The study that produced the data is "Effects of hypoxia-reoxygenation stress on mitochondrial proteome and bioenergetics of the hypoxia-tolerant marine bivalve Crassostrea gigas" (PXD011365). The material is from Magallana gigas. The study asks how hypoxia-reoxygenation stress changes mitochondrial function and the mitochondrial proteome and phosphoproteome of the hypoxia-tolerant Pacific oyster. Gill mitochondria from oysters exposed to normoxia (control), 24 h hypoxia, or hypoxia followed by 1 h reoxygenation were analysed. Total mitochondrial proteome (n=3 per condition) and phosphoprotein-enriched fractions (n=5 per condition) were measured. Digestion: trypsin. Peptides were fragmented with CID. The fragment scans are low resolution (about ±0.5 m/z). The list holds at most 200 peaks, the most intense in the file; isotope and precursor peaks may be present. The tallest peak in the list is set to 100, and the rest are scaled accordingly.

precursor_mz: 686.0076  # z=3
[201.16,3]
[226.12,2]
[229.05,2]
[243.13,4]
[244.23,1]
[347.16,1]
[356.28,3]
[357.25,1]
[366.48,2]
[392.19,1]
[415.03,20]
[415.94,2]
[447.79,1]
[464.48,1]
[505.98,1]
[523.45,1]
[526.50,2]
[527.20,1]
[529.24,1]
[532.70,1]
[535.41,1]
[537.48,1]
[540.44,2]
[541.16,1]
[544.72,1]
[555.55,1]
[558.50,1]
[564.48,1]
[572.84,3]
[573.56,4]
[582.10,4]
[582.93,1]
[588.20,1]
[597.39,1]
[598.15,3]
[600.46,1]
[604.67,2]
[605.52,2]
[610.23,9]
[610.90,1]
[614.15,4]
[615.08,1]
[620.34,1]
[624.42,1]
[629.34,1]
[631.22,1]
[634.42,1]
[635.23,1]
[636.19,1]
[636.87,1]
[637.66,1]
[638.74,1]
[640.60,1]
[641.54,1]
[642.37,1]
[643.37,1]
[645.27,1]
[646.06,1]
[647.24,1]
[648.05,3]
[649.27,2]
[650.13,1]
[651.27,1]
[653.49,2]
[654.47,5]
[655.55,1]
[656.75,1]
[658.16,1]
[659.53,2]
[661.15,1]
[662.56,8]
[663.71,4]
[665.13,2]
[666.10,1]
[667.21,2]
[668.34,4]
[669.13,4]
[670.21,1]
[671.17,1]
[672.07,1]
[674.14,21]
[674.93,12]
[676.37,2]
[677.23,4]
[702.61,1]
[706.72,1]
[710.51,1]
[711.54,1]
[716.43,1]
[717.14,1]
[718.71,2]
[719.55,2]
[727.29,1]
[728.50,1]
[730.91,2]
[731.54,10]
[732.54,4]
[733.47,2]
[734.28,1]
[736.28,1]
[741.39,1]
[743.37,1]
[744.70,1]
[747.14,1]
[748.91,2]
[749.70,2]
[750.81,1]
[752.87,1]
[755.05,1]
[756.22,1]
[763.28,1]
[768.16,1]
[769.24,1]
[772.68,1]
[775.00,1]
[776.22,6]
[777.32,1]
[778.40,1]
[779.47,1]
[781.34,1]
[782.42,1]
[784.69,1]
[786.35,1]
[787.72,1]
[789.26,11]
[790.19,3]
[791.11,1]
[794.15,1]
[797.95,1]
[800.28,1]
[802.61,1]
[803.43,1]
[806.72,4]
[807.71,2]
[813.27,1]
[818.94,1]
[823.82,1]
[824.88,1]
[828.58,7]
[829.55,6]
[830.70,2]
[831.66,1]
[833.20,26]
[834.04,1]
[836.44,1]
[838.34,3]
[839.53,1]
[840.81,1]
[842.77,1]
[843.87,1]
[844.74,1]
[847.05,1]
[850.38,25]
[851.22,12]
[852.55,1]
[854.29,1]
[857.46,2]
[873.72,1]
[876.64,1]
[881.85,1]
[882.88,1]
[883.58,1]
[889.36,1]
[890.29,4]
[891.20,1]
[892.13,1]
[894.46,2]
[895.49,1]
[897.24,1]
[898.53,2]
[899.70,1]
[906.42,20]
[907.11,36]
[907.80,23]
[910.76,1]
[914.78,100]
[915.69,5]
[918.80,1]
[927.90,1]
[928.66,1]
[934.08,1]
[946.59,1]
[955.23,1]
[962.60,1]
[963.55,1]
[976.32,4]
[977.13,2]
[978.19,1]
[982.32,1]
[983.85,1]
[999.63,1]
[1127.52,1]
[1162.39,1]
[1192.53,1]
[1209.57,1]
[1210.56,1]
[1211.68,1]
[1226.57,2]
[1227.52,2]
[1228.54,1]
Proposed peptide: DLYNNIEDGKYPSWTLK
Probability: 99%
Formula: C94H138N22O30 | Calculated mass: 2054.9949 Da | Precursor error: +2.9 ppm | Share of listed intensity explained: 28% | Measured neutral mass: 2055.001 Da
Fragment assignments:
ion	m/z
a2	201.16
b2	229.05
y2-NH3	243.13
y9++	540.44
y15+++	610.23
y11++	662.56
y6	731.54
y6 isotope	732.54
y14++	833.20
y15++	914.78